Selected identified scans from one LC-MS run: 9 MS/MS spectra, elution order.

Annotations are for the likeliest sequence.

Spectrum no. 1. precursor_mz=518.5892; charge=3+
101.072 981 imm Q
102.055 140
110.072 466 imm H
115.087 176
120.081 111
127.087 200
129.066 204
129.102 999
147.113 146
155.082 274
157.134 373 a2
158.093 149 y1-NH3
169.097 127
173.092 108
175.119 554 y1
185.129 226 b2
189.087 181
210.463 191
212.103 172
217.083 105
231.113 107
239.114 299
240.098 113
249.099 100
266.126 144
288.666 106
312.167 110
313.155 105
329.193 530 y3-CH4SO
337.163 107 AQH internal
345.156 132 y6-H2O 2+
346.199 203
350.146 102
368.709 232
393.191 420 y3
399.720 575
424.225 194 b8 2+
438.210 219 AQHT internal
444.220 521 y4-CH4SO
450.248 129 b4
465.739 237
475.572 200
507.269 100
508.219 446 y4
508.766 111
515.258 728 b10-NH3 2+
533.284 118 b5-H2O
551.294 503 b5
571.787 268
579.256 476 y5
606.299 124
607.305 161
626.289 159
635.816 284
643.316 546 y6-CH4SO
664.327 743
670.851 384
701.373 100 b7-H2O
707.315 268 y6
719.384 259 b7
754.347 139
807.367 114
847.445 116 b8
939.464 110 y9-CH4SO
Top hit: LAQHTPAQQADAM(+15.99)R
Reliability: almost certain, 99%

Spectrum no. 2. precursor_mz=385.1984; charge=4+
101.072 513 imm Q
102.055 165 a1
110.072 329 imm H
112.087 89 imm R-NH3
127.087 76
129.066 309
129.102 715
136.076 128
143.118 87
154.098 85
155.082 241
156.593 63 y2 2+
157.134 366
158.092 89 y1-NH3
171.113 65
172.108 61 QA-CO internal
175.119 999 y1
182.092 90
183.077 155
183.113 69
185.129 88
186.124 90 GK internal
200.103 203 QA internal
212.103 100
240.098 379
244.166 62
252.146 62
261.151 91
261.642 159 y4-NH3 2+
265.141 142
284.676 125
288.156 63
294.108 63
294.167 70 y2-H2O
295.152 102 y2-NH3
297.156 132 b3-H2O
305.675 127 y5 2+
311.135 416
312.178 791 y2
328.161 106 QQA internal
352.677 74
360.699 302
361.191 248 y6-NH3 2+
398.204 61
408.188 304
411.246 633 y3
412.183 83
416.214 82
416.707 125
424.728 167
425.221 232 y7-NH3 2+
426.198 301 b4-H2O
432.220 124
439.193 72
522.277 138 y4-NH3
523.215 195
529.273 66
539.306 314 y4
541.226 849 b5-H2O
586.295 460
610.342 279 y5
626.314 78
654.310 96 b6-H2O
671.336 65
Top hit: EGKEDLQQAQVHR
Reliability: highly likely, 90%

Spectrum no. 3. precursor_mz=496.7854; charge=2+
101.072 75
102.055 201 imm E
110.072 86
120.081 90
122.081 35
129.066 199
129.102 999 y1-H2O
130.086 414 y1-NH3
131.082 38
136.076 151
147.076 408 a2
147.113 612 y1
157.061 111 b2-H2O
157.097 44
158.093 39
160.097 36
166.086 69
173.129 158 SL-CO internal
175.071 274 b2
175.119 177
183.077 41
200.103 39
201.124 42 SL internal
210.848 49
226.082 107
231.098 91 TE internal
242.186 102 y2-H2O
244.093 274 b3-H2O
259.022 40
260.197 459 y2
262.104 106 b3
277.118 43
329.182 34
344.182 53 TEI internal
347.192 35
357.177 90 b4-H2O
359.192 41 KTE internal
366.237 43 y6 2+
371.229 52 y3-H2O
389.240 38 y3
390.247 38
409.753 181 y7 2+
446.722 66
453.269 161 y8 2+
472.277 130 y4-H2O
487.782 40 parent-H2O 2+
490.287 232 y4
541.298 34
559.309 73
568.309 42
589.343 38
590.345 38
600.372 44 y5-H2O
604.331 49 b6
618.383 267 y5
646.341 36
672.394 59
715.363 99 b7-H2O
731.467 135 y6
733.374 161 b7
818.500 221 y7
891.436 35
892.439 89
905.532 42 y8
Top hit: SSSLKTEIK
Reliability: almost certain, 99%

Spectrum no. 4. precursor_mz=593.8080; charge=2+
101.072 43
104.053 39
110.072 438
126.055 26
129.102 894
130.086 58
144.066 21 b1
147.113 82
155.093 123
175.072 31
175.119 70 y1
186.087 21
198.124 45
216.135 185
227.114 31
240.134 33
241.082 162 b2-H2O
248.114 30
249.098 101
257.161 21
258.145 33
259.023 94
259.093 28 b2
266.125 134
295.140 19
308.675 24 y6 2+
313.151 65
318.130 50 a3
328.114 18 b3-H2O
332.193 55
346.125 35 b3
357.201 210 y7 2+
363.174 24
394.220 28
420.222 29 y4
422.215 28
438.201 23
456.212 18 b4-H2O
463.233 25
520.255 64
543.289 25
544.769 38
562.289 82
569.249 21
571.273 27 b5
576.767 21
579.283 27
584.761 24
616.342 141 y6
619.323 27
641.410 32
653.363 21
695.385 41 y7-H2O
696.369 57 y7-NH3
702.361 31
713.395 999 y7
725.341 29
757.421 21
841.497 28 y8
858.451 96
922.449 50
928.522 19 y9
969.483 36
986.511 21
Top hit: (+42.01)-TDSKPPVSGTR
Reliability: almost certain, 99%

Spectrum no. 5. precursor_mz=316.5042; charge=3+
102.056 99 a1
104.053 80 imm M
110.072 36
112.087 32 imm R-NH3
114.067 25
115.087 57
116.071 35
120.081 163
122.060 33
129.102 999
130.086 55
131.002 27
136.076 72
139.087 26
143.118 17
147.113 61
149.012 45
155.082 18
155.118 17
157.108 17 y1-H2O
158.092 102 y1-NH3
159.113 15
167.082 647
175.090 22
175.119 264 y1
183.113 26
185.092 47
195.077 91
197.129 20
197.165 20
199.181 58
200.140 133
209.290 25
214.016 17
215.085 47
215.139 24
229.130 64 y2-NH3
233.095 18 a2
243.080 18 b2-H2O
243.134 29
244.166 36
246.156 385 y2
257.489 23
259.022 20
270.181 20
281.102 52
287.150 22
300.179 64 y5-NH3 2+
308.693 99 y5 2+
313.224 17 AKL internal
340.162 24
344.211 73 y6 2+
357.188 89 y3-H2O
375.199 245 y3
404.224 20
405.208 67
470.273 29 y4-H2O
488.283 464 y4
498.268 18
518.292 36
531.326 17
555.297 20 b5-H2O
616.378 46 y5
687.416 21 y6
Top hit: EMAKLEAR
Reliability: almost certain, 99%

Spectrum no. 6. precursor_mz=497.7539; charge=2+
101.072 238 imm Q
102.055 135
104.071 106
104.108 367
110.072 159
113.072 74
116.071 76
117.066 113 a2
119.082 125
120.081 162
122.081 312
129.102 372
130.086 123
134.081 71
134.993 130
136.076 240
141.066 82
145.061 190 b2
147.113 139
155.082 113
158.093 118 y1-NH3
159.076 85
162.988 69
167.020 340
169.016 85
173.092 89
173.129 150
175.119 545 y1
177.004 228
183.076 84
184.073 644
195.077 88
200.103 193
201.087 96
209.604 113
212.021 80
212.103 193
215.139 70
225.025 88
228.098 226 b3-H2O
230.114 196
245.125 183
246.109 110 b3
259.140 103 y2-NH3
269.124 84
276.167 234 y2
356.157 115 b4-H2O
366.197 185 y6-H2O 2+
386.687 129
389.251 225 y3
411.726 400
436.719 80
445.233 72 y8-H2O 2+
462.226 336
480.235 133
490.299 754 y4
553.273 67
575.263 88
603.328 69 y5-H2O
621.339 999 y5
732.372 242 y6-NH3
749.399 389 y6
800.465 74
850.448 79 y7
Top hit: SGTQMTLTR
Reliability: almost certain, 99%

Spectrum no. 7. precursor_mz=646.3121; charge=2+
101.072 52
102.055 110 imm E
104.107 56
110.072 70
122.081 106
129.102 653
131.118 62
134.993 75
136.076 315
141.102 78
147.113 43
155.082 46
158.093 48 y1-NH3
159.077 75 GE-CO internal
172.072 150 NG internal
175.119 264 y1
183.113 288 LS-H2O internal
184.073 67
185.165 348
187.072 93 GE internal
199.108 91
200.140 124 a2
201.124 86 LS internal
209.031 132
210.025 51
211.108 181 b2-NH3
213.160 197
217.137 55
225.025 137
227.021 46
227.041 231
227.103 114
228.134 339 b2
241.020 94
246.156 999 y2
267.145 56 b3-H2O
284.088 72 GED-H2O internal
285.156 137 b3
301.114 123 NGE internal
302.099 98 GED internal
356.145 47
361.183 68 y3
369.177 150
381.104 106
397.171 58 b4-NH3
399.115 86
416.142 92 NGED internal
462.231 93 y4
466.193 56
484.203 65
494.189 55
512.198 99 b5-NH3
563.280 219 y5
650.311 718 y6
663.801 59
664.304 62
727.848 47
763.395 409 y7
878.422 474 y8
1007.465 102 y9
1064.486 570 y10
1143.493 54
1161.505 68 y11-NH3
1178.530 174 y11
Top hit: INGEDLSTTDAR
Reliability: almost certain, 99%

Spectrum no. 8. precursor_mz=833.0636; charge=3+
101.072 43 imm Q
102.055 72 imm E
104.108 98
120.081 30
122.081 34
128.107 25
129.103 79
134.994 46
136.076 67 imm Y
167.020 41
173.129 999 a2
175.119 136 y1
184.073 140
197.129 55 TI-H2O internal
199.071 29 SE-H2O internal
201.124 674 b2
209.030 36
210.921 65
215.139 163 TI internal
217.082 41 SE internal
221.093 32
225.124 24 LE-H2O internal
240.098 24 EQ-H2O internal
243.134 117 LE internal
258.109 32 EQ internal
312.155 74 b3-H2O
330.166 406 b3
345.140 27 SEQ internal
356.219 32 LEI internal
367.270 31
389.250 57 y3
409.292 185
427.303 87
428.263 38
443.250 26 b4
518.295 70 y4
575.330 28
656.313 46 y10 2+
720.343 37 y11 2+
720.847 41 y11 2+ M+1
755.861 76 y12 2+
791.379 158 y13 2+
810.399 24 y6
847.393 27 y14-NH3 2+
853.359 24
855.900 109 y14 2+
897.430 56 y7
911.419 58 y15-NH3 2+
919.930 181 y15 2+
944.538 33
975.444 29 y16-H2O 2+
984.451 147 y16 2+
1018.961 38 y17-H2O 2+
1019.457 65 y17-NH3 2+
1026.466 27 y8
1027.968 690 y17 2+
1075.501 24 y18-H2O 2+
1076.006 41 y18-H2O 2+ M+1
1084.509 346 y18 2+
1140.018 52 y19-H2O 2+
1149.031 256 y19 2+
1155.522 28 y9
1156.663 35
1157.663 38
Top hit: SLEISEQEAAQREESYEETIR
Reliability: almost certain, 99%

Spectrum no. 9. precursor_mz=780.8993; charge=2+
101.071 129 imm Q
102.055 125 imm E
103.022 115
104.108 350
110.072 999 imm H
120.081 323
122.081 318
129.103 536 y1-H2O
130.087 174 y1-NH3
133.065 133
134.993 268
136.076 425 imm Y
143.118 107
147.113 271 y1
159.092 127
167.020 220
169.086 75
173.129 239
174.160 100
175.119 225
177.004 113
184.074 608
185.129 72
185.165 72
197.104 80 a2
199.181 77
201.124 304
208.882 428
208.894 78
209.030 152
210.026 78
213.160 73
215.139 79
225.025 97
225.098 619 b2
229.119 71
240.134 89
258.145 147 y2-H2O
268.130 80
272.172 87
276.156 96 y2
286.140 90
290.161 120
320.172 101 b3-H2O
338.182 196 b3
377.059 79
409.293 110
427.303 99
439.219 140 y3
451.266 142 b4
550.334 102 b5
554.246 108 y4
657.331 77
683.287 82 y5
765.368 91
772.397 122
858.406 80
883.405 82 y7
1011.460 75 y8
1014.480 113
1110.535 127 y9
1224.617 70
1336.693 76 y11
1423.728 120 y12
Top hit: HSLLVQTVEDYEK
Reliability: almost certain, 99%

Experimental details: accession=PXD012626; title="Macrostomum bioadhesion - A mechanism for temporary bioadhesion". The sample analysed here came from Macrostomum lignano. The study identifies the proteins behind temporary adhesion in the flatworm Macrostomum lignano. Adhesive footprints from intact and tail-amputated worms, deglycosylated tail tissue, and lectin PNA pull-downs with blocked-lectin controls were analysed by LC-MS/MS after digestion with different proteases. Experimental condition: strain: DV1. Cleavage enzyme: trypsin. Mass spectrometer Q Exactive, fragmentation HCD.